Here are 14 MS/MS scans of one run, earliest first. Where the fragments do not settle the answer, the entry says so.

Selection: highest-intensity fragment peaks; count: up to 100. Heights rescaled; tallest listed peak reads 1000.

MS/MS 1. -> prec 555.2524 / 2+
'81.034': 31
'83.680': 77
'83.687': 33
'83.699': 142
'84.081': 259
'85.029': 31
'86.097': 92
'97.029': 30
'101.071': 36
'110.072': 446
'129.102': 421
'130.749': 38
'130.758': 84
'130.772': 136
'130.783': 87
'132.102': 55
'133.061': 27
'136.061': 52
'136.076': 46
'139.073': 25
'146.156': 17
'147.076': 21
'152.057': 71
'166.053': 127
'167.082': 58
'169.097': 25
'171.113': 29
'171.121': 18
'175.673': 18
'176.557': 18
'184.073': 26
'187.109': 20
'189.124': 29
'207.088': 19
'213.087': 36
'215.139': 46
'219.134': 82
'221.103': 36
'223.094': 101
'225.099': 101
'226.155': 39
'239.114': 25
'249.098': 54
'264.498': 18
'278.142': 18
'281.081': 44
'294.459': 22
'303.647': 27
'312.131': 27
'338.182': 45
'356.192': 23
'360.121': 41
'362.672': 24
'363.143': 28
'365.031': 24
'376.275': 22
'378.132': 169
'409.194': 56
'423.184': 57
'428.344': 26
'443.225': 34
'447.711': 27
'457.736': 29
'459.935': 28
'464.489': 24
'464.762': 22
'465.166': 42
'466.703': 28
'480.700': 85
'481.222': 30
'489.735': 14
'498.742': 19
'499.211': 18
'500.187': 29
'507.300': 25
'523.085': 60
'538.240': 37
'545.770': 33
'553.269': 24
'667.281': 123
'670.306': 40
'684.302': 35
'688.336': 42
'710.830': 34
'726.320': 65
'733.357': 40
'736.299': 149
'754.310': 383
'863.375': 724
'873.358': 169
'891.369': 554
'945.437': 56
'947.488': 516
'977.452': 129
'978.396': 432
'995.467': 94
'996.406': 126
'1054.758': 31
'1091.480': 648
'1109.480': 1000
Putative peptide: RHDEESHSL
Estimated probability: 99%
Other candidates: nothing close
Fragment ions:
y1 132.102
y2 219.134
y3 356.192
y4 443.225
b3 409.194
b4 538.240
b5 667.281
b6 754.310
b7 891.369
b8 978.396
y3-H2O 338.182
b6-H2O 736.299
b7-H2O 873.358
b8-H2O²⁺ 480.700
a6 726.320
a7 863.375
int(SHS) 312.131
imm. L/I 86.097
imm. H 110.072

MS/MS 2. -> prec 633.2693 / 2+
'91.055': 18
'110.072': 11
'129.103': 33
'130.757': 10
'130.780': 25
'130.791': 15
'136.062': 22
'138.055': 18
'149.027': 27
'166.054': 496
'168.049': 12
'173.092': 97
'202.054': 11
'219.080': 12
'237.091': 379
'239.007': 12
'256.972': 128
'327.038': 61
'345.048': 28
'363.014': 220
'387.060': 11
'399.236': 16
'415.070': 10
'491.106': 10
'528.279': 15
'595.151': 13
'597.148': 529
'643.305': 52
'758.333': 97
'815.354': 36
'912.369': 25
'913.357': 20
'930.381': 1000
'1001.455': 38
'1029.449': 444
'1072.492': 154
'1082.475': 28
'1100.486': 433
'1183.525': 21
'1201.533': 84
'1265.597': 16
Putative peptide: RLEEDDGDVAM(ox)
Estimated probability: 99%
Other candidates: nothing close
Fragment ions:
y1 166.054
y2 237.091
b3 399.236
b4 528.279
b5 643.305
b6 758.333
b7 815.354
b8 930.381
b9 1029.449
b10 1100.486
y2-CH4SO 173.092
y2-H2O 219.080
b8-H2O 912.369
b8-NH3 913.357
b10-H2O 1082.475
a9 1001.455
a10 1072.492

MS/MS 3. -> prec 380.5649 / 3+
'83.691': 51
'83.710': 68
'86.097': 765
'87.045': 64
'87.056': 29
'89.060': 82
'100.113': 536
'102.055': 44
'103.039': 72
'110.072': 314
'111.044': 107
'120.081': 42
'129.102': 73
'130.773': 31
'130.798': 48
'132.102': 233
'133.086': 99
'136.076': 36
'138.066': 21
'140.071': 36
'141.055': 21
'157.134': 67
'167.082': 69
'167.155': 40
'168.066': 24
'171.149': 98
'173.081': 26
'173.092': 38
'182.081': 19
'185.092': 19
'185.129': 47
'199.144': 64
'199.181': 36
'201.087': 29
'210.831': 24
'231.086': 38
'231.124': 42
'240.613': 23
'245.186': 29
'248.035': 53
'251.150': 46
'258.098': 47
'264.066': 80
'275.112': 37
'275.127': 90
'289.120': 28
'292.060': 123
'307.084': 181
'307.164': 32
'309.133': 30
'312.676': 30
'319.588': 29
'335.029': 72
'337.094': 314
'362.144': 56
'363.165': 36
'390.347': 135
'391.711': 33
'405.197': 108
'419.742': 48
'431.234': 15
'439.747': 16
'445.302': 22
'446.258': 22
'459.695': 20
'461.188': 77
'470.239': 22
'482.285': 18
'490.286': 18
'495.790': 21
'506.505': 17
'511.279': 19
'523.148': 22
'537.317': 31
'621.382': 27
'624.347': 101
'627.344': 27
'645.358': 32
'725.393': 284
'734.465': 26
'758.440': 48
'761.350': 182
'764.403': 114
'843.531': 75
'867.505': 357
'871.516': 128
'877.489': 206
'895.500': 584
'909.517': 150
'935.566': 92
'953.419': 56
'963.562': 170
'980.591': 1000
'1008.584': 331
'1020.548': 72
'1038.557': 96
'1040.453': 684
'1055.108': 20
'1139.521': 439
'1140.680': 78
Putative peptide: HHNKKHLIL
Estimated probability: 98%
Other candidates: nothing close
Fragment ions:
y1 132.102
y2 245.186
b2 275.127
b2²⁺ 138.066
b5 645.358
b6²⁺ 391.711
b7 895.500
b8 1008.584
b5-H2O 627.344
b6-H2O 764.403
b7-H2O 877.489
b8-H2O²⁺ 495.790
a7 867.505
a8 980.591
imm. L/I 86.097
imm. N 87.056
imm. H 110.072
Apparently also in the isolation window: TEALTSAKRY, charge 3, m/z 380.54; its peaks: y1 182.081, y4 537.317, y5 624.347, y6 725.393, y8 909.517, y9 1038.557

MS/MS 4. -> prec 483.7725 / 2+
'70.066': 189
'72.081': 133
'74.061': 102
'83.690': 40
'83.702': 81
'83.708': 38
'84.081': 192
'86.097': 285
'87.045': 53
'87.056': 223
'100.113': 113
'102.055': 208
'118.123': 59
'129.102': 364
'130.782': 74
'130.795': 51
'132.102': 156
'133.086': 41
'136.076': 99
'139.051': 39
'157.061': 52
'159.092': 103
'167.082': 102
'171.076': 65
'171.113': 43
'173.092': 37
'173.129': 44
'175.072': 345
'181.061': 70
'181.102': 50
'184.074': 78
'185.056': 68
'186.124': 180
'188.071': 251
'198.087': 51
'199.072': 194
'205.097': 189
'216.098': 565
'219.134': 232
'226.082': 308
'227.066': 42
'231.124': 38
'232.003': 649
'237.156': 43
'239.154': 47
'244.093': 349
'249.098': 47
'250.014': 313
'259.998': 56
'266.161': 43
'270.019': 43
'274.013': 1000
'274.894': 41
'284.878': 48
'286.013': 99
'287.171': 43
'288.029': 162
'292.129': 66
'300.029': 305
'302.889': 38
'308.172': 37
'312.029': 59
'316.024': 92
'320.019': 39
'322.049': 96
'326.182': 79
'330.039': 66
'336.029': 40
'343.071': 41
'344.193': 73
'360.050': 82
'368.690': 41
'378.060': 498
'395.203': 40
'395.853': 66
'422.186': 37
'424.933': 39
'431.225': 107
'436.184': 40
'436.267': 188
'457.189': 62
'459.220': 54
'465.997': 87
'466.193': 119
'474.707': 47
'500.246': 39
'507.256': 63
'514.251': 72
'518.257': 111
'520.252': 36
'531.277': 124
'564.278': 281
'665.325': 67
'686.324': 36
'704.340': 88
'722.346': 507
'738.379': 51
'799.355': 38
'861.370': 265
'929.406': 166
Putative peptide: KHAVPTNSL
Estimated probability: 90%
Other candidates: nothing close
Fragment ions:
y1 132.102
y2 219.134
y5 531.277
b2 266.161
b4 436.267
y5-NH3 514.251
imm. P 70.066
imm. V 72.081
imm. T 74.061
imm. K-NH3 84.081
imm. L/I 86.097
imm. N 87.056
Apparently also in the isolation window: NEGTGKSSW, charge 2, m/z 483.22; its peaks: y1 205.097, b2 244.093, y2 292.129, y4 507.256, y5 564.278, y6 665.325, y7 722.346

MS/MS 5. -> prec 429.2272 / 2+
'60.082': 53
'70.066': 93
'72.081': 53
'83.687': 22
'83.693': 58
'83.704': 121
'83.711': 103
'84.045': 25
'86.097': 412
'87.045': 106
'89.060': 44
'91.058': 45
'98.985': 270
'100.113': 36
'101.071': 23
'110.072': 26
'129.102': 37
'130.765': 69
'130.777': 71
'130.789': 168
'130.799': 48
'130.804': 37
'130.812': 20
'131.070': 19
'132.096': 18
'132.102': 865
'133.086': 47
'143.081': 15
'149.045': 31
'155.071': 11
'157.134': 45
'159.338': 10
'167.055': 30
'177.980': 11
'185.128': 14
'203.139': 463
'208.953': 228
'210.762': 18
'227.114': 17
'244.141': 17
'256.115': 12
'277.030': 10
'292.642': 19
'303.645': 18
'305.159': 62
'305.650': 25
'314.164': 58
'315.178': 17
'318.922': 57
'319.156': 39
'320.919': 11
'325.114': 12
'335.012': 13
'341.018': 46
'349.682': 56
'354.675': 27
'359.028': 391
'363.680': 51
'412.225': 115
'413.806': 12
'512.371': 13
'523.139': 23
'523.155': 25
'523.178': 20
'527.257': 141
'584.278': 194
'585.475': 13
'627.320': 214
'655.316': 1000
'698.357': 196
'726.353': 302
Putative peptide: SRAPDGAAL
Estimated probability: 99%
Other candidates: nothing close
Fragment ions:
y1 132.102
y2 203.139
b2 244.141
b3 315.178
b5 527.257
b6 584.278
b6²⁺ 292.642
b7 655.316
b8 726.353
b8²⁺ 363.680
y2-H2O 185.128
b2-NH3 227.114
b7-H2O²⁺ 319.156
b8-H2O²⁺ 354.675
a7 627.320
a8 698.357
int(AA) 143.081
imm. P 70.066
imm. L/I 86.097

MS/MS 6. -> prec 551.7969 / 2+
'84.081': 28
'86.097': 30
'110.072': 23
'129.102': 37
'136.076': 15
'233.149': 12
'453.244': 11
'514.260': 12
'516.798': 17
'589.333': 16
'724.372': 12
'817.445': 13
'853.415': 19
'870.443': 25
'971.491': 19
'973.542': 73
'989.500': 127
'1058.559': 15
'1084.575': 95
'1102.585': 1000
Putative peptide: ERIDRAETL
Estimated probability: 90%
Other candidates: nothing close
Fragment ions:
y2 233.149
y5 589.333
y7 817.445
y8 973.542
b4 514.260
b7 870.443
b8 971.491
b6-NH3 724.372
b7-NH3 853.415
prec 1102.585
imm. L/I 86.097

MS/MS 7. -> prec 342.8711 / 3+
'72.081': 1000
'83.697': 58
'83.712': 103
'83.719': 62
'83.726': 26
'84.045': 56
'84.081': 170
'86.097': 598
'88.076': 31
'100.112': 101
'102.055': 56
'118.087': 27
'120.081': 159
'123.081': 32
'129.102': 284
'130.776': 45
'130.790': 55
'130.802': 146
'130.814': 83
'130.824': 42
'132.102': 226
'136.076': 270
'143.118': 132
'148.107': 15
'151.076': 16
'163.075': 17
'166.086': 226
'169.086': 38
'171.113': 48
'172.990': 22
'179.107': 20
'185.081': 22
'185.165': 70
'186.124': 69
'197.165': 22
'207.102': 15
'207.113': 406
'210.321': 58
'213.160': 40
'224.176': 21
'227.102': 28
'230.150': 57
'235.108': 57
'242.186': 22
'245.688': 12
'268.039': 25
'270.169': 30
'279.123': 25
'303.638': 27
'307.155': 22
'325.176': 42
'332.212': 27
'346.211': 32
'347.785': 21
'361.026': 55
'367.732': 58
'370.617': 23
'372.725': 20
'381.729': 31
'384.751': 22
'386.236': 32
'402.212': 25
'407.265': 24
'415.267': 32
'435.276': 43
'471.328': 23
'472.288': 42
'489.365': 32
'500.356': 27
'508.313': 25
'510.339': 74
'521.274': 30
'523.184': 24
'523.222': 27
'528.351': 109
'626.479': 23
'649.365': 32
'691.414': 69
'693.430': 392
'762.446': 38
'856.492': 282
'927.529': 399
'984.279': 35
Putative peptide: no reliable match
Several fragments fit a peptide of similar m/z: VAYGKTKIF, charge 3, m/z 342.87; its peaks: y1 166.086, b2 171.113, y3 407.265, y4 508.313, y6 693.430, y7 856.492, y8 927.529

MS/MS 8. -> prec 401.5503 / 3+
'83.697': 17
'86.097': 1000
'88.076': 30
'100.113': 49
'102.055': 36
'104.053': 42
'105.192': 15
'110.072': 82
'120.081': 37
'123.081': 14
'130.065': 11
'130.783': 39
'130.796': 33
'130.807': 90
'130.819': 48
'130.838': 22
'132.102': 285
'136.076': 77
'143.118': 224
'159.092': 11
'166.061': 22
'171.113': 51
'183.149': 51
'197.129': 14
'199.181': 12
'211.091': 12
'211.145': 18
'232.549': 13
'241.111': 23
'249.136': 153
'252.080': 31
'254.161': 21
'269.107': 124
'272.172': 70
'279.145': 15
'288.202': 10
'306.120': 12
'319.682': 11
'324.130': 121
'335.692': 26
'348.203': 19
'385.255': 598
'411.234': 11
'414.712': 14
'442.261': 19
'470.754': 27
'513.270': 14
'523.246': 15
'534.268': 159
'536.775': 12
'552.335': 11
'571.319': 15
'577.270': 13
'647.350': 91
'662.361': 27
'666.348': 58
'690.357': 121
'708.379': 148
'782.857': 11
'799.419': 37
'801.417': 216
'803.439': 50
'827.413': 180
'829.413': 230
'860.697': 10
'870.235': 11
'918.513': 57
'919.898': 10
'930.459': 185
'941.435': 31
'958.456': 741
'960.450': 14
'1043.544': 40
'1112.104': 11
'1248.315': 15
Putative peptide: MHLRQYELL
Estimated probability: 99%
Other candidates: nothing close
Fragment ions:
y1 132.102
b2 269.107
b5 666.348
b6 829.413
b7 958.456
y6-H2O 803.439
b7-NH3 941.435
a2 241.111
a6 801.417
a7 930.459
int(RQYE) 577.270
imm. L/I 86.097
imm. E 102.055
imm. M 104.053
imm. H 110.072
imm. Y 136.076
Apparently also in the isolation window: GLIPIHADPRL, charge 3, m/z 401.24; its peaks: b2 171.113, y2 288.202, y3 385.255, y5 571.319, y6 708.379, y8 918.513

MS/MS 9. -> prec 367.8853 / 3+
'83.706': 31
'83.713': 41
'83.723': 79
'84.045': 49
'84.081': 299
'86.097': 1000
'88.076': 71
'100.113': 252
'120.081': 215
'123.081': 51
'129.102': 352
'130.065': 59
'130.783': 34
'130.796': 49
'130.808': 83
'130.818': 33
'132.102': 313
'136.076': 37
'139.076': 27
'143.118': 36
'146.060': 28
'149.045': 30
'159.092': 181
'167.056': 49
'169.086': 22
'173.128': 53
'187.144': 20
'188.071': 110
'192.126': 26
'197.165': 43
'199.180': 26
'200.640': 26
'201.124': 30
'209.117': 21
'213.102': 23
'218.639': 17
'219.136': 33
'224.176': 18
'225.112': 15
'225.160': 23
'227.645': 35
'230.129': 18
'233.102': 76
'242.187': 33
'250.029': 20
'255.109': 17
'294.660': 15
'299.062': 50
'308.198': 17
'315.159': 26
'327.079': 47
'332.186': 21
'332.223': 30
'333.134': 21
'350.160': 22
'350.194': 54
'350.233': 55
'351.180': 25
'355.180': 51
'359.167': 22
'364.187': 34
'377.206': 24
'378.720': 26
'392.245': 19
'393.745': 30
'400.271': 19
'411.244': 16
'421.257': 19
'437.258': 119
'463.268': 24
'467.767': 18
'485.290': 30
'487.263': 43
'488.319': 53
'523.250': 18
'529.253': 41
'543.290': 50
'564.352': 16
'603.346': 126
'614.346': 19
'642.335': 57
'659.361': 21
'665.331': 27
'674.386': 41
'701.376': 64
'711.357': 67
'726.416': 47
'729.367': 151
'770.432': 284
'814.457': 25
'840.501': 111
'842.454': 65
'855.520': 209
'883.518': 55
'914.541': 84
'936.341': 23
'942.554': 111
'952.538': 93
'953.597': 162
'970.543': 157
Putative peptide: KLWADRISL
Estimated probability: 99%
Other candidates: nothing close
Fragment ions:
y1 132.102
y2 219.136
y3 332.223
y4 488.319
y5 603.346
y6 674.386
b2 242.187
b6 770.432
b7 883.518
b8 970.543
y2-H2O 201.124
y7-H2O 842.454
b2-H2O 224.176
b2-NH3 225.160
b3-NH3 411.244
b6-NH3²⁺ 377.206
b8-H2O 952.538
a3 400.271
a7 855.520
a8 942.554
int(WADR) 529.253
imm. K-NH3 84.081
imm. L/I 86.097
imm. W 159.092

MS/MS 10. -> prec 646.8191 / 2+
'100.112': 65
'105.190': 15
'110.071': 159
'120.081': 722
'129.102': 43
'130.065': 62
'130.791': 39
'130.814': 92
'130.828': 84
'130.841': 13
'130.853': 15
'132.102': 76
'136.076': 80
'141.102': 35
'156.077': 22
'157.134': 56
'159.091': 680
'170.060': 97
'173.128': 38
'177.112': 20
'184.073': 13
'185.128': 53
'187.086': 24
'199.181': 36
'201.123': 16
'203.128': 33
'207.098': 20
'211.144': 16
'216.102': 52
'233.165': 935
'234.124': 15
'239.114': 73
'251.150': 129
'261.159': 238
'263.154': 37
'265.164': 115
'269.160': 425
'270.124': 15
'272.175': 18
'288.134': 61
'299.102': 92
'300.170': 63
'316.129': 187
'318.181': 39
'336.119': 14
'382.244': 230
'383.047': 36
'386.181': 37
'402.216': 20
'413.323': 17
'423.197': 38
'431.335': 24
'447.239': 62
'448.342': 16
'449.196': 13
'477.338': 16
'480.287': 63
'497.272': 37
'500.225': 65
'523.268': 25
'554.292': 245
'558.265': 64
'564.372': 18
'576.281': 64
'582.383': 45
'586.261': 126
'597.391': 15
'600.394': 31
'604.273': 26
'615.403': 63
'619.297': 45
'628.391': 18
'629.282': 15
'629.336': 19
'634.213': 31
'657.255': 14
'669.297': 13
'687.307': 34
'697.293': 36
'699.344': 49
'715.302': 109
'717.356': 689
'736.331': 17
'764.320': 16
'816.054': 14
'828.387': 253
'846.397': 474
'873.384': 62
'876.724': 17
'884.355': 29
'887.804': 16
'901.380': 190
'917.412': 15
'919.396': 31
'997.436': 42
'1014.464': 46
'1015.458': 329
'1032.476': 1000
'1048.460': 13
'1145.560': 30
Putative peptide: FLWEYGDLHL
Estimated probability: 99%
Other candidates: nothing close
Fragment ions:
y1 132.102
y2 269.160
y3 382.244
y4 497.272
y5 554.292
y6 717.356
y7 846.397
y8 1032.476
y9 1145.560
b2 261.159
b3 447.239
b4 576.281
y2-H2O 251.150
y6-H2O 699.344
y7-H2O 828.387
y8-H2O 1014.464
b4-H2O 558.265
a2 233.165
int(LW-CO) 272.175
int(WE-CO) 288.134
int(LW) 300.170
int(WE) 316.129
int(YGD) 336.119
int(GDLH) 423.197
imm. H 110.071
imm. F 120.081
imm. Y 136.076
imm. W 159.091

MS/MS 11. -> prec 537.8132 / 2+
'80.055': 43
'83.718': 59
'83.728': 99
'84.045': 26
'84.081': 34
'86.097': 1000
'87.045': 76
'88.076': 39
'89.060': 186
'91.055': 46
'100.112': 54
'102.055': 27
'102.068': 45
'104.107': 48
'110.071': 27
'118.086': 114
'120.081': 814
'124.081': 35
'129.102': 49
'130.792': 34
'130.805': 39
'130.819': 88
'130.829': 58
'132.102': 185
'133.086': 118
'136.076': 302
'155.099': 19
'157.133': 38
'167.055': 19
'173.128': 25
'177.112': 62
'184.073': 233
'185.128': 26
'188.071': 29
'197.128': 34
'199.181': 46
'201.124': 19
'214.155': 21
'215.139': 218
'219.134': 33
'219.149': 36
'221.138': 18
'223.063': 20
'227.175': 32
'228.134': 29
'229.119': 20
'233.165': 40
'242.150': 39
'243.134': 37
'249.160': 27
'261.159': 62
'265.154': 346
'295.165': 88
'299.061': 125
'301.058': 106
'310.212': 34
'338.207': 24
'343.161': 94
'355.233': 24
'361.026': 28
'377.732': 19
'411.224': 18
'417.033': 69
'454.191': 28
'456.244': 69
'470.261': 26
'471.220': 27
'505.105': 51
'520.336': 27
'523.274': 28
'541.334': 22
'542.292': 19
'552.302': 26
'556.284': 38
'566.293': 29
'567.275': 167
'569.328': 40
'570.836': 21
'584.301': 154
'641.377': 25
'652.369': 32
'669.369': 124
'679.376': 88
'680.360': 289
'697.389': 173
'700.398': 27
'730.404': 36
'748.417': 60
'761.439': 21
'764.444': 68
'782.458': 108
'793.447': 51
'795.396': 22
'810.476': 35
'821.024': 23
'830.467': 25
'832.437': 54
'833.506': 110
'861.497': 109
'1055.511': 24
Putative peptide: QLIDNLLFV
Estimated probability: 99%
Other candidates: nothing close
Fragment ions:
y1 118.086
y2 265.154
b2 242.150
b3 355.233
b4 470.261
b5 584.301
b6 697.389
b7 810.476
b3-NH3 338.207
b5-H2O 566.293
b5-NH3 567.275
b6-H2O 679.376
b6-NH3 680.360
b7-NH3 793.447
a2 214.155
int(LI-CO) 199.181
int(ID-CO) 201.124
int(LI) 227.175
int(NL) 228.134
int(ID) 229.119
int(LF-CO) 233.165
int(LF) 261.159
int(IDN) 343.161
int(LIDN) 456.244
imm. Q-NH3 84.045
imm. L/I 86.097
imm. F 120.081

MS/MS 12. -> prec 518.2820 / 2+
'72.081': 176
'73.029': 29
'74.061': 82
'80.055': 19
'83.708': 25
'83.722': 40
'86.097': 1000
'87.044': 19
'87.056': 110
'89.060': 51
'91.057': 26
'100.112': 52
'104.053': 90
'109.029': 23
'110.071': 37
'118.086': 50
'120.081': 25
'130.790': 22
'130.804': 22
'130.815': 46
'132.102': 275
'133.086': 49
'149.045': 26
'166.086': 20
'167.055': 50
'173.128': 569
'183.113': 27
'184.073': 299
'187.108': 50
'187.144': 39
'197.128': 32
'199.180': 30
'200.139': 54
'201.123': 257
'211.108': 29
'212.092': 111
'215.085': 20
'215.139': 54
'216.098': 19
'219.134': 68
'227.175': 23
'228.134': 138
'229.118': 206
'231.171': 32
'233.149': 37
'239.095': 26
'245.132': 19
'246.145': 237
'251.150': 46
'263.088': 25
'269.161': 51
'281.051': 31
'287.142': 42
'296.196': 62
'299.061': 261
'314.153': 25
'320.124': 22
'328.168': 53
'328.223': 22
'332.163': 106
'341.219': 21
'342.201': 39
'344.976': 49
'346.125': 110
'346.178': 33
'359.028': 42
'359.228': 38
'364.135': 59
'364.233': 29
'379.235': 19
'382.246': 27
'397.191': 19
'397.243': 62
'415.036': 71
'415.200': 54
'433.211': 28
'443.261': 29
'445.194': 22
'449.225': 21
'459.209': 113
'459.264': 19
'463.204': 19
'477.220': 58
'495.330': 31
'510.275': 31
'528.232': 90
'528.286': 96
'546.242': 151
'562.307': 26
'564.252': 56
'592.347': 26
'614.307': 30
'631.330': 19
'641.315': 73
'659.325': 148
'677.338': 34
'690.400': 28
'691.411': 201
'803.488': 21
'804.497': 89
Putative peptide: SLMMTIINL
Estimated probability: 99%
Other candidates: nothing close
Fragment ions:
y1 132.102
y2 246.145
y3 359.228
b2 201.123
b3 332.163
b4 463.204
b5 564.252
b6 677.338
y2-H2O 228.134
y2-NH3 229.118
y3-H2O 341.219
y3-NH3 342.201
b2-H2O 183.113
b3-H2O 314.153
b4-H2O 445.194
b5-H2O 546.242
b6-H2O 659.325
a2 173.128
int(TI-CO) 187.144
int(TI-H2O) 197.128
int(II-CO) 199.180
int(TI) 215.139
int(II) 227.175
int(LM) 245.132
int(MM) 263.088
int(MTI-H2O) 328.168
int(TII) 328.223
int(MMT-H2O) 346.125
int(MTI) 346.178
int(MMT) 364.135
int(MTII) 459.264
int(LMMT) 477.220
imm. T 74.061
imm. L/I 86.097
imm. N 87.056
imm. M 104.053

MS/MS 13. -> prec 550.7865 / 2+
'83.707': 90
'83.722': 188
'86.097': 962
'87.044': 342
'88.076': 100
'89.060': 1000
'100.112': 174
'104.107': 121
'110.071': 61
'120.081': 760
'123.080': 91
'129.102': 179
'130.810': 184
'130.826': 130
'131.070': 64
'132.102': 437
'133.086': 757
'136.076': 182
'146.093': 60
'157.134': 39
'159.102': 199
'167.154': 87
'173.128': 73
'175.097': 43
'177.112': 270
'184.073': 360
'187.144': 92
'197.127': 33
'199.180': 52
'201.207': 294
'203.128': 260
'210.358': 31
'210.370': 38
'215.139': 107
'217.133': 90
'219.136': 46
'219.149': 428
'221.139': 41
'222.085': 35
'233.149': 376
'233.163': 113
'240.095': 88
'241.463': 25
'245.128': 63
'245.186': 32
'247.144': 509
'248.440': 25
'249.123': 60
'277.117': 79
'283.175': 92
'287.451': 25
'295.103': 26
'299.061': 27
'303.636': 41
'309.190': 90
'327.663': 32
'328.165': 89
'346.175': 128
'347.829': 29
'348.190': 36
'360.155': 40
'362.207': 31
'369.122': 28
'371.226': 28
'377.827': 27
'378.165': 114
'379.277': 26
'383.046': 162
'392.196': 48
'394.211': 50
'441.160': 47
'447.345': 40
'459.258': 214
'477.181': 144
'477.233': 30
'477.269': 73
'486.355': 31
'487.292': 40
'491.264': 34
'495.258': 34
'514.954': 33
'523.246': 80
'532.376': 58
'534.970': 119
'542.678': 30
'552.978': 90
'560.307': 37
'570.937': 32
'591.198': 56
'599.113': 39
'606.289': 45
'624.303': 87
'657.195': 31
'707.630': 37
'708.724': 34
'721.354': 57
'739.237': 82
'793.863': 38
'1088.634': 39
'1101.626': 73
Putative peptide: FVFETPFTL
Estimated probability: 99%
Other candidates: nothing close
Fragment ions:
y1 132.102
y2 233.149
y4 477.269
b2 247.144
b3 394.211
b5 624.303
b6 721.354
y2-H2O 215.139
y3-H2O 362.207
y4-H2O 459.258
y5-H2O 560.307
b5-H2O 606.289
a2 219.149
int(TPF-H2O) 328.165
int(TPF) 346.175
int(FET-H2O) 360.155
int(FET) 378.165
int(VFET) 477.233
imm. L/I 86.097
imm. F 120.081

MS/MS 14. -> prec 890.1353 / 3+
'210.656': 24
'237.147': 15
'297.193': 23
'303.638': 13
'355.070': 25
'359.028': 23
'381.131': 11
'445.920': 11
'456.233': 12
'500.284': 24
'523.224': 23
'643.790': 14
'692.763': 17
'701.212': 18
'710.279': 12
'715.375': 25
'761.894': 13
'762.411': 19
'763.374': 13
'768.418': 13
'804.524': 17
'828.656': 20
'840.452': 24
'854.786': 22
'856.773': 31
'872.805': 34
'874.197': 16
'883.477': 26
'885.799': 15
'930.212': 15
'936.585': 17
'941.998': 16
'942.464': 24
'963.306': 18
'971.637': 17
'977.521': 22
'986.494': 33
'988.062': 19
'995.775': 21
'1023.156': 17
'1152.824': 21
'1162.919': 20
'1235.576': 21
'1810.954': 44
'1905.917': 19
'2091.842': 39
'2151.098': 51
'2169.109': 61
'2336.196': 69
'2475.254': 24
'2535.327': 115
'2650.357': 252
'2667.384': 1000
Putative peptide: not identified

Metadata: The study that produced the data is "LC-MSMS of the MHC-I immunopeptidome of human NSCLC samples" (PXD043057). The sample comes from Homo sapiens. Take into account that no protease digestion was applied to these peptides. The data come from orbitrap.